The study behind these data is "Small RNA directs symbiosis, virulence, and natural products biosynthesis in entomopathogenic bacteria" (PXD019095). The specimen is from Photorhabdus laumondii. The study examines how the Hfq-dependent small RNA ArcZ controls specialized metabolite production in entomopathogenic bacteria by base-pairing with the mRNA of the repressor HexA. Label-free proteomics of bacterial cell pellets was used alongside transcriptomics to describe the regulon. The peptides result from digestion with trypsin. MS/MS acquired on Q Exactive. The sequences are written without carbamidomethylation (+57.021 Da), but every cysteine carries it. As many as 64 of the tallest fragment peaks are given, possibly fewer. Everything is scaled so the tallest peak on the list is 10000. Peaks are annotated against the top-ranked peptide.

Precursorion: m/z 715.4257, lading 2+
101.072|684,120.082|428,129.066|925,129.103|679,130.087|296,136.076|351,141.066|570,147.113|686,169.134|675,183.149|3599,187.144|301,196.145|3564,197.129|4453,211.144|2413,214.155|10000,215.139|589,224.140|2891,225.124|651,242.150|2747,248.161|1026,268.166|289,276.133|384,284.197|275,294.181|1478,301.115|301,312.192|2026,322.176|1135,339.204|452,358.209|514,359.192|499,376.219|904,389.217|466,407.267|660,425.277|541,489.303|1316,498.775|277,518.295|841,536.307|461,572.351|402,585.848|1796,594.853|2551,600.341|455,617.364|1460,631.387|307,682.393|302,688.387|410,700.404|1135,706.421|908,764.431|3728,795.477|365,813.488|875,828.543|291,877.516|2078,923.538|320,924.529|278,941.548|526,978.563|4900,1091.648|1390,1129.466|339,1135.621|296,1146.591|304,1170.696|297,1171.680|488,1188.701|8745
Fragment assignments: 147.113 -> y1 +K | 248.161 -> y2 +T | 376.219 -> y3 +Q | 489.303 -> y4 +I | 617.364 -> y5 +Q | 764.431 -> y6 +F | 877.516 -> y7 +L | 978.563 -> y8 +T | 1091.648 -> y9 +L | 1188.701 -> y10 +P | 594.853 -> y10^2 | 242.150 -> b2 +QL | 339.204 -> b3 +P | 813.488 -> b7 | 941.548 -> b8 +Q | 129.103 -> y1-18 | 130.087 -> y1-17 | 358.209 -> y3-18 | 359.192 -> y3-17 | 600.341 -> y5-17 | 1170.696 -> y10-18 | 1171.680 -> y10-17 | 585.848 -> y10-18^2 | 224.140 -> b2-18 | 225.124 -> b2-17 | 322.176 -> b3-17 | 536.307 -> b5-17 | 795.477 -> b7-18 | 923.538 -> b8-18 | 924.529 -> b8-17 | 101.072 -> a1 | 214.155 -> a2 | 706.421 -> precursor-18^2 | 183.149 -> LP-28 internal | 187.144 -> LT-28 internal | 197.129 -> LT-18 internal | 211.144 -> LP internal | 215.139 -> LT internal | 276.133 -> FQ internal | 294.181 -> PLT-18 internal | 312.192 -> PLT internal | 389.217 -> LFQ internal | 425.277 -> LPLT internal | 572.351 -> PLTLF internal | 700.404 -> PLTLFQ internal | 120.082 -> imm. F
Sequences that fit:
1. QLPLTLFQIQTK (prob. 0.99)
Chemical formula: C67H112N16O18 | Mass error: +2.0 ppm | Protein match: Proline--tRNA ligase (proS, Q7N8M7) | Taxon: Photorhabdus laumondii | Observed mass: 1428.837 Da